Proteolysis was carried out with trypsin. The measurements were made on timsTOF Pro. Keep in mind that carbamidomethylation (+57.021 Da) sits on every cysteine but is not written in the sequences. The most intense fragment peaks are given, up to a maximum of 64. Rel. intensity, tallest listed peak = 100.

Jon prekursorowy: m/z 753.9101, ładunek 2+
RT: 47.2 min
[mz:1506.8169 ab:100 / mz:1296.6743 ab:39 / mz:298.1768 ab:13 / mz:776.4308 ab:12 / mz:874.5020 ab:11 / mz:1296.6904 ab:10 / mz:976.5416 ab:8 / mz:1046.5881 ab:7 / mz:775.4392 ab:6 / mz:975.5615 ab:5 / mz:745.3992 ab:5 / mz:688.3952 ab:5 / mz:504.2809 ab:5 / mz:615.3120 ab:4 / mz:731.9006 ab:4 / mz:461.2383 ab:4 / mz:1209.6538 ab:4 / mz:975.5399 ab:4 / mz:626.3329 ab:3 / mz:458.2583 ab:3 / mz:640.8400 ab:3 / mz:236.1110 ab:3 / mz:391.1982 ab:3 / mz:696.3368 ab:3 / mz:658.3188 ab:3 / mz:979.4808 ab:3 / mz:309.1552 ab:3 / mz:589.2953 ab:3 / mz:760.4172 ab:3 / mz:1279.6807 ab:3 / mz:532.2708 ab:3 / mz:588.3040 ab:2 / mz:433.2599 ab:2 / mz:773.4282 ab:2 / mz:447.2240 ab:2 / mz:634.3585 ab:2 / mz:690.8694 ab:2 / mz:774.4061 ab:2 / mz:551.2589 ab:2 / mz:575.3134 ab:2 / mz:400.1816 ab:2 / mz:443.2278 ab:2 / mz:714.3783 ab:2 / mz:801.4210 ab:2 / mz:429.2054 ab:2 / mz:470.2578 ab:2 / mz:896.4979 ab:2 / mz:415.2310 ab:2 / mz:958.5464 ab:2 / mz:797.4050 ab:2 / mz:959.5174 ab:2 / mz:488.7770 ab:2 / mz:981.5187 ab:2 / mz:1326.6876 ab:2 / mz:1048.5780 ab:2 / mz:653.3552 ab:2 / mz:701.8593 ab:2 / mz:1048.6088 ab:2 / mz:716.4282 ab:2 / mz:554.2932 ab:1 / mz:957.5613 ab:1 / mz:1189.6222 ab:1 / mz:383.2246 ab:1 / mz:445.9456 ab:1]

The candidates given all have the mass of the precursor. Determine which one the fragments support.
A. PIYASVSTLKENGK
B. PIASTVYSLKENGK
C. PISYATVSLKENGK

PISYATVSLKENGK, candidate C.

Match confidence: 99%
Labelled peaks:
298.18,b3
429.21,y4-H2O
443.23,b4-H2O
447.22,y4
458.26,internal-SLKE
461.24,b4
504.28,a5
532.27,b5
575.31,y5
615.31,b6-H2O
688.40,y6
714.38,b7-H2O
745.40,precursor-NH3++
775.44,y7
801.42,b8-H2O
874.50,y8
975.54,y9
1046.59,y10
1209.65,y11
1296.67,y12
1506.82,precursor